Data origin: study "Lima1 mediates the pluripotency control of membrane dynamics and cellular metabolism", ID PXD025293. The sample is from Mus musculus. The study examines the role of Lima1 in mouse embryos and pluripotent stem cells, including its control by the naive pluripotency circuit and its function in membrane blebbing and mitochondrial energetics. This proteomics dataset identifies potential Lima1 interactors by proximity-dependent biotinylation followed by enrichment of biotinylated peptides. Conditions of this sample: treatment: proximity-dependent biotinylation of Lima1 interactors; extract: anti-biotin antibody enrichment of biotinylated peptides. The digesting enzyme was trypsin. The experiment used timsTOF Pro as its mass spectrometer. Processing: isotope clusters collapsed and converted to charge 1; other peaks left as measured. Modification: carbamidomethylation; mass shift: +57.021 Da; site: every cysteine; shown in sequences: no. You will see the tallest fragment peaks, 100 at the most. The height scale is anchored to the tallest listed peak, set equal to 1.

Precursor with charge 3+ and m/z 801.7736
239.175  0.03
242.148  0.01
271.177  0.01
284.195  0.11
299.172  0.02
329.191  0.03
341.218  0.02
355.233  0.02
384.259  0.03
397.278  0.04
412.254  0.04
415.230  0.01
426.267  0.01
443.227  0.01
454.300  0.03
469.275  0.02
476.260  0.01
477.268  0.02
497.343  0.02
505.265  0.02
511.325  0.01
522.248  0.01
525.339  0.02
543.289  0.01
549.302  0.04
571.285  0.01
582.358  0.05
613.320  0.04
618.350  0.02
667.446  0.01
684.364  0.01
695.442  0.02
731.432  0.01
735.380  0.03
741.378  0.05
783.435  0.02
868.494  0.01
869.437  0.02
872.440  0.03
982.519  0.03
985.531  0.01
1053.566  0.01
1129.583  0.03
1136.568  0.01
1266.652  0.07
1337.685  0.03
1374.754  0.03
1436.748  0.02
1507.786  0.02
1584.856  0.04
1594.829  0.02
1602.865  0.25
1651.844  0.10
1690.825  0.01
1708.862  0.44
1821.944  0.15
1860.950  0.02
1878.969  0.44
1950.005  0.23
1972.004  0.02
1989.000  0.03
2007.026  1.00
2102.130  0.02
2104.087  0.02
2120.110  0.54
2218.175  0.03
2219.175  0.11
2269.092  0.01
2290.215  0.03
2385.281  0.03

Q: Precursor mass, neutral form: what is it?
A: 2402.299 Da, from (m/z − 1.00728) × 3.

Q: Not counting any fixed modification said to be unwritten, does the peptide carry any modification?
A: No reportable modification.

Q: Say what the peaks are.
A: 329.191 = y(3), 476.260 = y(4), 613.320 = y(5), 741.378 = y(6), 869.437 = y(7), 982.519 = y(8), 1129.583 = y(9), 1266.652 = y(10), 1337.685 = y(11), 1436.748 = y(12), 1507.786 = y(13), 1594.829 = y(14), 1651.844 = y(15), 1708.862 = y(16), 1821.944 = y(17), 1878.969 = y(18), 1950.005 = y(19), 2007.026 = y(20), 2120.110 = y(21), 2219.175 = y(22), 2290.215 = y(23), 284.195 = b(3), 397.278 = b(4), 454.300 = b(5), 525.339 = b(6), 582.358 = b(7), 695.442 = b(8), 1860.950 = y(18)-H2O, 1989.000 = y(20)-H2O, 497.343 = a(6), 667.446 = a(8), 242.148 = int(LQ), 299.172 = int(IGAG), 341.218 = int(AVIG)

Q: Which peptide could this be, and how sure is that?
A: IAVIGAGIGGSAVAHFLQQHFGPR
Chance of being right: 99%

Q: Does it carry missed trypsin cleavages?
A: Missed sites: 0.